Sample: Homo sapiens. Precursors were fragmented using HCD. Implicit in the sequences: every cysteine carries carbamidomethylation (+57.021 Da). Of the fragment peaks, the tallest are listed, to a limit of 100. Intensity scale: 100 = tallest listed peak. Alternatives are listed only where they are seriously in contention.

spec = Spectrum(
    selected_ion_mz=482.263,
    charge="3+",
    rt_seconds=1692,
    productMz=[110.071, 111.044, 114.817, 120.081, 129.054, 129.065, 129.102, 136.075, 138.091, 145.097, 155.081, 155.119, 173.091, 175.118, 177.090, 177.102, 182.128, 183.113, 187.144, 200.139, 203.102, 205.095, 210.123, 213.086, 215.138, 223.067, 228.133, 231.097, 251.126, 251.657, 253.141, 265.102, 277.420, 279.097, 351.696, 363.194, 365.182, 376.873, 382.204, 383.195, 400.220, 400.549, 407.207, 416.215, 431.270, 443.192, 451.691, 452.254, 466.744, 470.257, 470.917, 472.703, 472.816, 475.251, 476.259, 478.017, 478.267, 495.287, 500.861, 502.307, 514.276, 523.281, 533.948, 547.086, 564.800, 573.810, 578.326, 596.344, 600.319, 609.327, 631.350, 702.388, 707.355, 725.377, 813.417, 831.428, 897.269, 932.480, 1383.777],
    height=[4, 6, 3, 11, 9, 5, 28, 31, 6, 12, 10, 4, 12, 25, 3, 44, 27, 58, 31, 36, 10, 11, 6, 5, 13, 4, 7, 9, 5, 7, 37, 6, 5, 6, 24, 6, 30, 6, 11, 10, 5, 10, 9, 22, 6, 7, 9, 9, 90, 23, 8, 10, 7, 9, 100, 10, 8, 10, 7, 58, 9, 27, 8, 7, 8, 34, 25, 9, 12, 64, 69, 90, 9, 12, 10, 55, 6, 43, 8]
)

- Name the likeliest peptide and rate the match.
  QVATLTEAEAQKR
P(correct): 0.99
Alternative assignments: none

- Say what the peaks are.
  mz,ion
476.259,precursor-H2O+++
466.744,y8++
702.388,y6+
631.350,y5+
609.327,y11++
502.307,y4+
831.428,y7+
932.480,y8+
200.139,a2+
573.810,y10++
187.144,int. TL-CO
523.281,y9++
175.118,y1+
351.696,y6++
416.215,y7++
215.138,int. TL
145.097,int. AT-CO
173.091,int. AT
725.377,b7-H2O+
600.319,y11-H2O++
382.204,b4-H2O+
495.287,b5-H2O+
155.081,int. AT-H2O
203.102,int. TE-CO
383.195,b4-NH3+
813.417,y7-H2O+
514.276,y9-H2O++
596.344,b6-H2O+
407.207,y7-H2O++
231.097,int. TE
564.800,y10-H2O++
251.657,y4++
228.133,b2+
431.270,y3+
210.123,b2-H2O+
400.220,b4+
213.086,int. TE-H2O

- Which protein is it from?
  Uncharacterized protein C8orf74 (C8orf74, Q6P047), residues 167 to 179.

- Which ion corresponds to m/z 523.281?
  That's y9++ at m/z 523.281, in other words the last 9 residues (LTEAEAQKR), charge 2+.

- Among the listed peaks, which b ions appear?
  b2 and b4.